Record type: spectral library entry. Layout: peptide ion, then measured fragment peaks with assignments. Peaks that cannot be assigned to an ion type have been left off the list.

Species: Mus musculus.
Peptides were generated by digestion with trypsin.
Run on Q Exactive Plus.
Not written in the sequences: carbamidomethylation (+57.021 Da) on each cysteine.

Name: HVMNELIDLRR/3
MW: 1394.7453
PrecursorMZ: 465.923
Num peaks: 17
102.055 88 immonium E
104.053 78 immonium M
110.071 999 immonium H
112.087 62 immonium R-NH3
175.119 500 y1+
199.180 584 internal LI-CO
209.139 548 a2+
222.655 284 y3++
227.175 121 internal LI
237.134 301 b2+
375.132 61 internal MNE
444.302 111 y3+
542.307 101 y4-NH3+
580.317 300 y9++
611.258 124 b5+
629.851 229 y10++
655.388 56 y5-NH3+
Probability: 0.99